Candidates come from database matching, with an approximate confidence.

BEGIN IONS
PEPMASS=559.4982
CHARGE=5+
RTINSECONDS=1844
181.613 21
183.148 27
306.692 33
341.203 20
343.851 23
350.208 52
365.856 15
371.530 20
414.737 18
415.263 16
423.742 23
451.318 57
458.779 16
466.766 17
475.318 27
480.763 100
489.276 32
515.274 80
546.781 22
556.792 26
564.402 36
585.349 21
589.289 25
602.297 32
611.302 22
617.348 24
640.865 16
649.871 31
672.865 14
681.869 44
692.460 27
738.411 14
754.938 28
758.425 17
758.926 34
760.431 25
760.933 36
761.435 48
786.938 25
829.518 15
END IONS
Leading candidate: [+304.2071]-VAHSFNC[+57.0215]TPIEGM[+15.9949]LSHQLK[+304.2071]
ID confidence: 0.99
Modifications: a TMTpro tag on the N-terminus, carbamidomethylation on C7, oxidation on M13 and a TMTpro tag on K19 | Molecular formula: C110[13C]14H199N29[15N]4O35S2 | Monoisotopic mass: 2792.4599 Da | Precursor error: -1.9 ppm | Bond coverage: 14 of 18 | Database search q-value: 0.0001 | Observed mass: 2792.455 Da | Stretches of unproven order: V1-A2, C7-T8, G12-L14
Annotation: 306.692 [b3²⁺] | 341.203 [b4-H2O²⁺] | 350.208 [b4²⁺] | 414.737 [b5-H2O²⁺] | 415.263 [y4²⁺] | 423.742 [b5²⁺] | 451.318 [y1] | 458.779 [y5²⁺] | 475.318 [b2] | 480.763 [b6²⁺] | 564.402 [y2] | 585.349 [y8-CH4SO²⁺] | 602.297 [b8-H2O²⁺] | 611.302 [b8²⁺] | 617.348 [y8²⁺] | 649.871 [y9-CH4SO²⁺] | 672.865 [y9-H2O²⁺] | 681.869 [y9²⁺] | 692.460 [y3] | 738.411 [y10²⁺] | 754.938 [y11-CH4SO²⁺] | 786.938 [y11²⁺] | 829.518 [y4]

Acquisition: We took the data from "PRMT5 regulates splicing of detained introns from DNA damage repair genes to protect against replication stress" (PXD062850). Organism of origin: Homo sapiens. The sample: material: Merkel cell carcinoma cells. The peptides come from proteins digested with trypsin. Instrument = Orbitrap Eclipse; fragmentation = HCD.